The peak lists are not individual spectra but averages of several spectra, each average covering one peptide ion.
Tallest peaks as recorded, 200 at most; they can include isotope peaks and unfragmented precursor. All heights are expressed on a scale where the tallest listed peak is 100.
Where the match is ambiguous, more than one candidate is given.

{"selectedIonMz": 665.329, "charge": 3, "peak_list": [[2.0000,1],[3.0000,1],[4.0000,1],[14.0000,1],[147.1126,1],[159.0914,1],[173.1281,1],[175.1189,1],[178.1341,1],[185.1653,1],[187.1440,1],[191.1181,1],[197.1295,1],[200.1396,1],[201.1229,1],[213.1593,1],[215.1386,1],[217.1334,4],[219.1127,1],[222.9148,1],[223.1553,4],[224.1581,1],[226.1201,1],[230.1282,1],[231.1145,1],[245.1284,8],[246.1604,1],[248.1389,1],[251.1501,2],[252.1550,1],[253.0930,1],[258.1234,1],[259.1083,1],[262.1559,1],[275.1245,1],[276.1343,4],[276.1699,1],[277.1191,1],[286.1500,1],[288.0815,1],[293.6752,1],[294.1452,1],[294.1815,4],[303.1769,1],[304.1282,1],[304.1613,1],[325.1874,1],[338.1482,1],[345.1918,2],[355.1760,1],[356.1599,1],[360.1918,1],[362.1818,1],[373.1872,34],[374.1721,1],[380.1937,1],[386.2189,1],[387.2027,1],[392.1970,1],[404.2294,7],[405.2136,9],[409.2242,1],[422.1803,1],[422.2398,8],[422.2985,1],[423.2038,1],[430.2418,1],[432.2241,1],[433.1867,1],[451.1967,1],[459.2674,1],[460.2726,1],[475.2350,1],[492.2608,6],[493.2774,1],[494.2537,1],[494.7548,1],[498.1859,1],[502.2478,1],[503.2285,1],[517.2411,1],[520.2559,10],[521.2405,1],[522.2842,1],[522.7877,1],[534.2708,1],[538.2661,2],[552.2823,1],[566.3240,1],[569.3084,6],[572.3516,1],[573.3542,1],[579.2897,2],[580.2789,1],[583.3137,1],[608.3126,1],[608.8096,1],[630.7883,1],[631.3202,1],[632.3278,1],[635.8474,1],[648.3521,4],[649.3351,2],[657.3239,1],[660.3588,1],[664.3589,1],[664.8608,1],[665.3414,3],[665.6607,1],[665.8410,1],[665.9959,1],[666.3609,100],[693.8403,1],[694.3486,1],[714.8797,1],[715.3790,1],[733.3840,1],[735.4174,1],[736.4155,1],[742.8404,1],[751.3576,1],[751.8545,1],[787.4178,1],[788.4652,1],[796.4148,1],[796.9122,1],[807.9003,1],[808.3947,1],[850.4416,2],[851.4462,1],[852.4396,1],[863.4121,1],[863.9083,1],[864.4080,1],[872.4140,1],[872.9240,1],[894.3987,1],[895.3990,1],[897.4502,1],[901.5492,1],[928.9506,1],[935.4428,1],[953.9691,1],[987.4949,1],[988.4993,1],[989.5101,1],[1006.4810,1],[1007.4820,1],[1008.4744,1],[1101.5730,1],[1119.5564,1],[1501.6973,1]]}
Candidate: HIEIN[+0.9840]GDNLHDYLGVQR 65%; HIEINGDN[+0.9840]LHDYLGVQR 20%
The fragments leave the site open.
Explained peaks for the first candidate: y1+ 175.1189; a2+ 223.1553; a2+ 13C 224.1581; b2+ 251.1501; b2+ 13C 252.1550; y2-NH3+ 286.1500; y2+ 303.1769; b3-H2O+ 362.1818; b3+ 380.1937; y4+ 459.2674; y4+ 13C 460.2726; b4+ 493.2774; y8++ 494.2537; y8++ 13C 494.7548; y5+ 572.3516; y5+ 13C 573.3542; b5+ 608.3126; y12++ 693.8403; y12++ 13C 694.3486; y6+ 735.4174; y6+ 13C 736.4155; y13-NH3++ 742.8404; y13++ 751.3576; y13++ 13C 751.8545; y14++ 807.9003; y14++ 13C 808.3947; y7+ 850.4416; y7+ 13C 851.4462; y7+ 13C2 852.4396; y15-H2O++ 863.4121; y15-NH3++ 863.9083; y15-NH3++ 13C 864.4080; y15++ 872.4140; y15++ 13C 872.9240; b8+ 894.3987; b8+ 13C 895.3990; y16++ 928.9506; y8+ 987.4949; y8+ 13C 988.4993; y8+ 13C2 989.5101; b9+ 1007.4820; b9+ 13C 1008.4744; y13+ 1501.6973

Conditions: Biological source: Escherichia coli. Fragmentation: HCD.